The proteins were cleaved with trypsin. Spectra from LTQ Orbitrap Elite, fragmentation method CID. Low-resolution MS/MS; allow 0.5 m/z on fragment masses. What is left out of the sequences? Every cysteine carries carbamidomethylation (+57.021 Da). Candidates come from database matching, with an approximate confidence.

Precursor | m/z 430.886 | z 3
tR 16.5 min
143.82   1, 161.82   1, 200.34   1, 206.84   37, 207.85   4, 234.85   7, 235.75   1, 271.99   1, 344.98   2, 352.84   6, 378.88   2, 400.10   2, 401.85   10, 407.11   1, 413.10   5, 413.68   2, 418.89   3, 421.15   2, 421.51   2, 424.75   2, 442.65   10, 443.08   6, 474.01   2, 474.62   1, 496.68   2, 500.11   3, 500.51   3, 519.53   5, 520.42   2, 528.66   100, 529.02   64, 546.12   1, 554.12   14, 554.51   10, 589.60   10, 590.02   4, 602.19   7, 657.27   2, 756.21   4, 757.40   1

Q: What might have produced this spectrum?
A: SFGDKPSGDKPR
Certainty: 99%

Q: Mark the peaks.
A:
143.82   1 [none], 161.82   1 [none], 200.34   1 [none], 206.84   37 [a2], 207.85   4 [none], 234.85   7 [b2], 235.75   1 [none], 271.99   1 [none], 344.98   2 [none], 352.84   6 [y10 3+], 378.88   2 [none], 400.10   2 [y3], 401.85   10 [y11 3+], 407.11   1 [none], 413.10   5 [none], 413.68   2 [none], 418.89   3 [none], 421.15   2 [none], 421.51   2 [none], 424.75   2 [none], 442.65   10 [y8 2+], 443.08   6 [none], 474.01   2 [none], 474.62   1 [none], 496.68   2 [none], 500.11   3 [y9 2+], 500.51   3 [none], 519.53   5 [none], 520.42   2 [none], 528.66   100 [y10 2+], 529.02   64 [none], 546.12   1 [none], 554.12   14 [y5-H2O], 554.51   10 [none], 589.60   10 [none], 590.02   4 [none], 602.19   7 [y11 2+], 657.27   2 [none], 756.21   4 [y7], 757.40   1 [y7 13C]

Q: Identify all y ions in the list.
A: y3, y7, y8, y9, y10 and y11.

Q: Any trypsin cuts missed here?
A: Zero missed sites.

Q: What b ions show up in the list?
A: b2.